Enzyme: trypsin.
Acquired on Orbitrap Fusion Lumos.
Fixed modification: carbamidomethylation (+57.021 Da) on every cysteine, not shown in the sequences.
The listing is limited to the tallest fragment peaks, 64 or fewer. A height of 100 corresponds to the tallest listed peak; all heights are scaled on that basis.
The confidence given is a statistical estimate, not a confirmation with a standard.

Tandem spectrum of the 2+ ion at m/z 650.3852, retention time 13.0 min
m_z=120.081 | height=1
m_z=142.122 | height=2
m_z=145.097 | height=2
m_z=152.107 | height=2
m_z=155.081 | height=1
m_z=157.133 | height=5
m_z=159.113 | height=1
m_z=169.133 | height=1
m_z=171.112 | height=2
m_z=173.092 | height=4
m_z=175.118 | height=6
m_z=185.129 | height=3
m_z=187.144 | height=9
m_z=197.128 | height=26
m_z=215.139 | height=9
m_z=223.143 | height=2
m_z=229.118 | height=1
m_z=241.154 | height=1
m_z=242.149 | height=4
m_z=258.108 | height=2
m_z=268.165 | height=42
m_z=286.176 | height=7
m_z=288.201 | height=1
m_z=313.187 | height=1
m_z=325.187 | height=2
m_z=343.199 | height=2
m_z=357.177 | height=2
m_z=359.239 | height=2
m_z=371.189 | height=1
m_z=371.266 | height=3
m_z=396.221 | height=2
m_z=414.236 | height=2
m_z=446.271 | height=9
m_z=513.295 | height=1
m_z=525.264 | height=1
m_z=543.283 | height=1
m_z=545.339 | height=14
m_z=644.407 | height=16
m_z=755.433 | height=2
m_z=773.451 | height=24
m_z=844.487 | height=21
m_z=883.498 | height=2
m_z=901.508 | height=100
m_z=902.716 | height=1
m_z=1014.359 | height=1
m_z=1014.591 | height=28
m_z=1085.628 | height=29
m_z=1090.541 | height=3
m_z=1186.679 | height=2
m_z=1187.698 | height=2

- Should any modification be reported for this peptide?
  None to report.

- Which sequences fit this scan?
  LTALGAEVVSALR (confidence 99%)

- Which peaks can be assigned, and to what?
  m/z 145.097: int(TA-CO)
m/z 155.081: int(TA-H2O)
m/z 157.133: int(AL-CO)
m/z 171.112: int(LG)
m/z 173.092: int(TA)
m/z 175.118: y1
m/z 185.129: int(AL)
m/z 187.144: a2
m/z 197.128: b2-H2O
m/z 215.139: b2
m/z 229.118: int(EV)
m/z 242.149: int(ALG)
m/z 258.108: int(GAE)
m/z 268.165: b3-H2O
m/z 286.176: b3
m/z 288.201: y2
m/z 313.187: int(ALGA)
m/z 343.199: int(TALG)
m/z 357.177: int(GAEV)
m/z 359.239: y3
m/z 371.189: int(LGAE)
m/z 414.236: y8-NH3 2+
m/z 446.271: y4
m/z 545.339: y5
m/z 644.407: y6
m/z 755.433: b8
m/z 773.451: y7
m/z 844.487: y8
m/z 883.498: y9-H2O
m/z 901.508: y9
m/z 1014.591: y10
m/z 1085.628: y11
m/z 1186.679: y12

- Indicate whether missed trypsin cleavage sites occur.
  Missed sites: 0.

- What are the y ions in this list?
  y1, y2, y3, y4, y5, y6, y7, y8, y9, y10, y11 and y12.

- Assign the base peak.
  The m/z 901.508 peak is y9, meaning the last 9 residues (GAEVVSALR), charge 1+.

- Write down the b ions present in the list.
  b2, b3 and b8.